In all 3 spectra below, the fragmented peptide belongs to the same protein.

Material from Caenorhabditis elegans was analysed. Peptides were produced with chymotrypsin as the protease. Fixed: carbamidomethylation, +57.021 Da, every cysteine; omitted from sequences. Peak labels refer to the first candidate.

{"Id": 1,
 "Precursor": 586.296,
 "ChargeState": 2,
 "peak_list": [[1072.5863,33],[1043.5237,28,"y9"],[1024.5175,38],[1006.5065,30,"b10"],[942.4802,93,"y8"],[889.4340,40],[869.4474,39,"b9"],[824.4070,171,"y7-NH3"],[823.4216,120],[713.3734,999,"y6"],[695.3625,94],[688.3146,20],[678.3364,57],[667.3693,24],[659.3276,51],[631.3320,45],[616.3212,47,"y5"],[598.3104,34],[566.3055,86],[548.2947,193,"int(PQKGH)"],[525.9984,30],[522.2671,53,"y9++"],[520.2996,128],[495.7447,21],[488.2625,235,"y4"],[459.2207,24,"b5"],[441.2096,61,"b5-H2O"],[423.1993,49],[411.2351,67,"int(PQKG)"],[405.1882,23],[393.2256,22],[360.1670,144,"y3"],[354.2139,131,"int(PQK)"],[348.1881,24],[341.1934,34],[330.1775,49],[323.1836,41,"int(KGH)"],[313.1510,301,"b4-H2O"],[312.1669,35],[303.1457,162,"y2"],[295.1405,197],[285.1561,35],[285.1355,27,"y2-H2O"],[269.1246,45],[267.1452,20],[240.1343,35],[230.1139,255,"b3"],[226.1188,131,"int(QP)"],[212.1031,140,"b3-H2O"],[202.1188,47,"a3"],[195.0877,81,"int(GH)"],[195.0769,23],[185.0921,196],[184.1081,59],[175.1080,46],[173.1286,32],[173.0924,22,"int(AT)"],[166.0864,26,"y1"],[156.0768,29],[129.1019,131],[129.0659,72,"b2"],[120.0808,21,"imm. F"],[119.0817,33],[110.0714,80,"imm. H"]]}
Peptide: GATTQPQKGHF
Est. probability: 0.99

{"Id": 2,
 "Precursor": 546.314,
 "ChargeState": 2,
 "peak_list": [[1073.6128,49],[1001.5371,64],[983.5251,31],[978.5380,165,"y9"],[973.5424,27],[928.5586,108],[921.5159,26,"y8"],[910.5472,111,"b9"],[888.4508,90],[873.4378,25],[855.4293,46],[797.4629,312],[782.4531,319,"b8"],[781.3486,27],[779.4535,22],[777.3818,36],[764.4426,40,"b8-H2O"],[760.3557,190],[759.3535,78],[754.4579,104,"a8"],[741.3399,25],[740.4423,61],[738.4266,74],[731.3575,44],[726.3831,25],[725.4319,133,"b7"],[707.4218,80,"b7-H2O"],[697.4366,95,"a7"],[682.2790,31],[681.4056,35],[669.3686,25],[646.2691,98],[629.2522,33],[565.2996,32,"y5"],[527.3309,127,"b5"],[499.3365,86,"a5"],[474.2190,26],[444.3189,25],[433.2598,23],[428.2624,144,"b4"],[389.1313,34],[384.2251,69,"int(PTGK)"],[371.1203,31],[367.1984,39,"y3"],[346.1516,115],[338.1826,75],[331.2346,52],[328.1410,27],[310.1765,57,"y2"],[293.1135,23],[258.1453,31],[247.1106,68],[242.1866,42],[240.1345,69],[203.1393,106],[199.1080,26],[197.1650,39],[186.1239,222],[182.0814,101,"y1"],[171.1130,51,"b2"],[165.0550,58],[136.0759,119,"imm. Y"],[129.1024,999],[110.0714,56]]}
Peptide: IGTRVPTGKY
Est. probability: 0.99

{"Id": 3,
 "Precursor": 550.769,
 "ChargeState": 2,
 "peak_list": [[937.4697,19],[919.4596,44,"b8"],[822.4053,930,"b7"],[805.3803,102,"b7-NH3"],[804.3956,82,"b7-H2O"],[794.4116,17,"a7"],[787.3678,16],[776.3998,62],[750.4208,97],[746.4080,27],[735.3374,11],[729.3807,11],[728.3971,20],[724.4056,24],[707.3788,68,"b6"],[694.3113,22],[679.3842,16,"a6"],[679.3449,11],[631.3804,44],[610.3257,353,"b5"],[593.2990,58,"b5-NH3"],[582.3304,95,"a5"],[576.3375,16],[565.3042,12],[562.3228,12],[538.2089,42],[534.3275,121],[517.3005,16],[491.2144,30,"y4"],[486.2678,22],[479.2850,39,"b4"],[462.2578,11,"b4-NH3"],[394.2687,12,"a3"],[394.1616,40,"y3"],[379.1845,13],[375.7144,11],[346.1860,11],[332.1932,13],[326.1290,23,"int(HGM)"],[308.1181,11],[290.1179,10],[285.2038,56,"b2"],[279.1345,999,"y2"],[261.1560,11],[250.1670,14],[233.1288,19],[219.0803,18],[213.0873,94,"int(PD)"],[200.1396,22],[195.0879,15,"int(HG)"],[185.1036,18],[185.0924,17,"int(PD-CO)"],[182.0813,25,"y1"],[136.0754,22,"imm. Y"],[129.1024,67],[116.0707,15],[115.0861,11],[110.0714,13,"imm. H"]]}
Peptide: KRHGMPDPY
Est. probability: 0.99

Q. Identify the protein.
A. NADH dehydrogenase [ubiquinone] 1 alpha subcomplex subunit 9, mitochondrial (nduf-9, Q9N3H3).

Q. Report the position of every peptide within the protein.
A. IGTRVPTGKY (136-145), GATTQPQKGHF (177-187), KRHGMPDPY (311-319).

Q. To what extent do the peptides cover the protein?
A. 30 of 431 amino acid residues (7%).